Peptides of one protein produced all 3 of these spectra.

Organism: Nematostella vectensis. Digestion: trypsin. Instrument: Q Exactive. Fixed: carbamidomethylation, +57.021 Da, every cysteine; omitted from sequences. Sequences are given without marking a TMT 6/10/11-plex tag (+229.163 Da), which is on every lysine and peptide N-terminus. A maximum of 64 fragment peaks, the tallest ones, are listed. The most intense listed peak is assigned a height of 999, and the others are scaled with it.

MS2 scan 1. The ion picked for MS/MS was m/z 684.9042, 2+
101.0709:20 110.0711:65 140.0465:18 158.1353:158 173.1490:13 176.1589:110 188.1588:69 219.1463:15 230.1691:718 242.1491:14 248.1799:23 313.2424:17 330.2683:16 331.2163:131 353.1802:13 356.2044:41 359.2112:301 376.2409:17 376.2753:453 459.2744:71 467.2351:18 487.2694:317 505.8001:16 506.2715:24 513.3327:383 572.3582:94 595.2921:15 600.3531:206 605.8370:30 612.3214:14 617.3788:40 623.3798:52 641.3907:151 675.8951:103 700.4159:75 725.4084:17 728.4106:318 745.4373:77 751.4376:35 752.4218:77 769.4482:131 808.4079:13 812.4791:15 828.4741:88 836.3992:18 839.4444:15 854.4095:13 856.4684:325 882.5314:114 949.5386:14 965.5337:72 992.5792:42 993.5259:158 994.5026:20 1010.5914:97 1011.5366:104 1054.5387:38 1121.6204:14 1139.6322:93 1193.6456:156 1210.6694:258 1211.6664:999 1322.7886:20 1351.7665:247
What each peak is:
y1	376.28
y2	513.33
y3	641.39
y4	769.45
y5	882.53
y6	1010.59
y6 2+	505.80
b1	359.21
b2	487.27
b3	600.35
b4	728.41
b5	856.47
b6	993.53
y3-H2O	623.38
y4-H2O	751.44
y4-NH3	752.42
b5-NH3	839.44
a1	331.22
a2	459.27
a3	572.36
a4	700.42
a5	828.47
a6	965.53
p-H2O 2+	675.90
internal-QL	242.15
imm. Q	101.07
imm. H	110.07
cleaved tag	230.17
Likeliest peptide: EQLQQHK
ID confidence: high

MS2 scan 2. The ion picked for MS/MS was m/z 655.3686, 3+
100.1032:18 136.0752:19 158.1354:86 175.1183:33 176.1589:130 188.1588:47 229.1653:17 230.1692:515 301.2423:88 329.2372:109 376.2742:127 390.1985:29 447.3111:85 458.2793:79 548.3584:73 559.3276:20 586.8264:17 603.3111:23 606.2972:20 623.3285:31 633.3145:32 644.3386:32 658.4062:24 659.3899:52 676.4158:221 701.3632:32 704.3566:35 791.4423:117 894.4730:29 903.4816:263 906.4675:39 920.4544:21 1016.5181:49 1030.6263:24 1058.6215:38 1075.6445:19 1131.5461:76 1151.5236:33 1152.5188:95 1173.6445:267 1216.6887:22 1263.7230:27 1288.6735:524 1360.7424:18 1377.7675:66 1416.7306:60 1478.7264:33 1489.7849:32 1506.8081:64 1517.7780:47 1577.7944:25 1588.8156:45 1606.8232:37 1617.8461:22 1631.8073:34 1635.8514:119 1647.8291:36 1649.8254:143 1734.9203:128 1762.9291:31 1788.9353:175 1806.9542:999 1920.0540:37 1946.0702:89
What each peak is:
y1	376.27
y2	447.31
y3	548.36
y4	676.42
y5	791.44
y6	906.47
y7	1263.72
y8	1377.77
y9	1506.81
y10	1635.85
b1	329.24
b2	458.28
b4	701.36
b5	1058.62
b6	1173.64
b7	1288.67
b8	1416.73
b9	1517.78
b10	1588.82
y4-H2O	658.41
y4-NH3	659.39
y8-NH3	1360.74
y9-NH3	1489.78
y10-H2O	1617.85
a1	301.24
a3	559.33
a5	1030.63
cleaved tag	230.17
Likeliest peptide: VEENKDDQTAK
ID confidence: high

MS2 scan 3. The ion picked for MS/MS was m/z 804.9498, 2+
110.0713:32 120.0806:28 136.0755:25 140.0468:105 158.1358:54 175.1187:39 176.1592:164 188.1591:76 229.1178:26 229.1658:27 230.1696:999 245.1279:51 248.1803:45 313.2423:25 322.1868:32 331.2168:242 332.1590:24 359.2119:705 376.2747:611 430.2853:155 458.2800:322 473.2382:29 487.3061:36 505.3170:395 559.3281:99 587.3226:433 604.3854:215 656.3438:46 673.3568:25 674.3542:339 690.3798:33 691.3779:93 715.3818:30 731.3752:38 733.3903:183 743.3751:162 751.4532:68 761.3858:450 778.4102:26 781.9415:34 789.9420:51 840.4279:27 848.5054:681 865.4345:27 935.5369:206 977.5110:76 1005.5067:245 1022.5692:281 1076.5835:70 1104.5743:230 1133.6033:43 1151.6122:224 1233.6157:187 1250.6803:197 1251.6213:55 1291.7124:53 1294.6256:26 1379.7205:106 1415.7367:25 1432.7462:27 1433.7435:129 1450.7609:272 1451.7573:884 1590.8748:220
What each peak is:
y1	376.27
y2	505.32
y3	604.39
y4	751.45
y5	848.51
y6	935.54
y7	1022.57
y8	1151.61
y9	1250.68
b1	359.21
b2	458.28
b3	587.32
b4	674.35
b5	761.39
b7	1005.51
b8	1104.57
b9	1233.62
y2-H2O	487.31
y8-H2O	1133.60
b4-H2O	656.34
b5-H2O	743.38
b6-H2O	840.43
a1	331.22
a2	430.29
a3	559.33
a5	733.39
a7	977.51
a8	1076.58
internal-VE	229.12
internal-PF	245.13
internal-SPF	332.16
internal-PFVE	473.24
imm. F	120.08
cleaved tag	230.17
Likeliest peptide: EVESSPFVEK
ID confidence: high

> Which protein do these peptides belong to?
Histidine kinase/HSP90-like ATPase domain-containing protein (NEMVEDRAFT_v1g181671, A7RT97).

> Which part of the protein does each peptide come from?
EQLQQHK (465-471), EVESSPFVEK (564-573), VEENKDDQTAK (718-728).

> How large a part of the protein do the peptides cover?
Sequence coverage: 28/847 residues, 3%.